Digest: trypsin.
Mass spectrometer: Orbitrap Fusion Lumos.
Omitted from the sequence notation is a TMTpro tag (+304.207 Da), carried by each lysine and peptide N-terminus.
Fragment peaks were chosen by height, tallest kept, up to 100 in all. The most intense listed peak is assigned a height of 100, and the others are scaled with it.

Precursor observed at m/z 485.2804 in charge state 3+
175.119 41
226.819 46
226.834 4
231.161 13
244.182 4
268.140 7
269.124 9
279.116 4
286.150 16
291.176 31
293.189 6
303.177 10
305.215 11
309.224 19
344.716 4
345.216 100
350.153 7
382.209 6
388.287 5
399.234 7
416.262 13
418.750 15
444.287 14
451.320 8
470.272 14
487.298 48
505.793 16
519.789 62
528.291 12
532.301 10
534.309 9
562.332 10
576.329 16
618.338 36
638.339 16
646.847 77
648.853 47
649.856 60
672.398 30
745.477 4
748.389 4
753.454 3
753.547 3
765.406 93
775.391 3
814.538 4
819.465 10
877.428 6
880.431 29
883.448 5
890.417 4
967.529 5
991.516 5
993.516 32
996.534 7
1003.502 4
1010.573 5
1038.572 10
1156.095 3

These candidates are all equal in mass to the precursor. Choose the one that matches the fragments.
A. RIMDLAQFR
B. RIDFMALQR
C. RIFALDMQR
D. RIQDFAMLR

Candidate B. b and y ions matched: 4 for A, 15 for B, 6 for C and 4 for D.

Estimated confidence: 0.99
Ion assignments:
175.119: y1
303.177: y2
416.262: y3
487.298: y4
618.338: y5
765.406: y6
880.431: y7
993.516: y8
231.161: b1++
345.216: b3++
418.750: b4++
967.529: b5
1038.572: b6
519.789: b6++
576.329: b7++
286.150: y2-NH3
399.234: y3-NH3
470.272: y4-NH3
672.398: b3-NH3
819.465: b4-NH3
1010.573: a6
279.116: internal FM
350.153: internal FMA
305.215: cleaved tag